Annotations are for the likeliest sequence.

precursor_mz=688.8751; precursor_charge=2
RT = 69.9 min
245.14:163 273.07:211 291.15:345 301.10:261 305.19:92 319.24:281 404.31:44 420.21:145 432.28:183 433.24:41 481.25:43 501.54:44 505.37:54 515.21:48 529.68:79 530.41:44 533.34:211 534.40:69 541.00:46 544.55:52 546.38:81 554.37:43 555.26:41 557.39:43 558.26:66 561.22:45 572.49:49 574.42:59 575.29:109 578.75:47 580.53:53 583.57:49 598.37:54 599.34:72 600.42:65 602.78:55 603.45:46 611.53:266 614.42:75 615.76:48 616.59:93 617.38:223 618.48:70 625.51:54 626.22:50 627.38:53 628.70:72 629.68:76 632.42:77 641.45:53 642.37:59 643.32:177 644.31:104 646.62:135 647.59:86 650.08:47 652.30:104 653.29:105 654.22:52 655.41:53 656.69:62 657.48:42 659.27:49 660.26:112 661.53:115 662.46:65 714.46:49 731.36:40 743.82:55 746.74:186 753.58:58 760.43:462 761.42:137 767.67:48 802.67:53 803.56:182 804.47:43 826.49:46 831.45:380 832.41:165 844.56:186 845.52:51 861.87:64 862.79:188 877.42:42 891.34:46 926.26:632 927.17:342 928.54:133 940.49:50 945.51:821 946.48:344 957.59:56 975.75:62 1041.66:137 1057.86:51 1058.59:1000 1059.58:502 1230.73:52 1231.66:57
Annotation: y3 at 305.19, y4 at 420.21, y5 at 533.34, y7 at 760.43, y8 at 831.45, y9 at 945.51, y10 at 1058.59, y11^2 at 611.53, b2 at 319.24, b3 at 432.28, b4 at 546.38, b5 at 617.38, b6 at 731.36, b7 at 844.56, b8 at 957.59, b11 at 1230.73, y9-NH3 at 928.54, y10-NH3 at 1041.66, b2-H2O at 301.10, b5-H2O at 599.34, b6-NH3 at 714.46, b7-H2O at 826.49, b8-NH3 at 940.49, a2 at 291.15, a3 at 404.31, b3+i at 433.24, y5+i at 534.40, b5+i at 618.48, y7+i at 761.42, y8+i at 832.41, b7+i at 845.52, y9+i at 946.48, y10+i at 1059.58
Candidates: {"[Acetyl]-LYLNANLLDGTK": "favoured"}

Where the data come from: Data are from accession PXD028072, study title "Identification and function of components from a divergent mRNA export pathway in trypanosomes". The sample is from Trypanosoma cruzi Dm28c. Affinity-purified proteins were run into 4–12% NuPAGE gel, silver-stained, excised and digested in-gel with trypsin; peptides were analysed by nano LC-MS/MS on C18 with an Orbitrap (data-dependent CID). Sample details: strain: Dm28c; treatment: pull-down bait TcSub2. Protease: trypsin. The spectra were recorded on LTQ Orbitrap XL ETD. Fragments were measured at unit resolution, so match them within 0.5 m/z.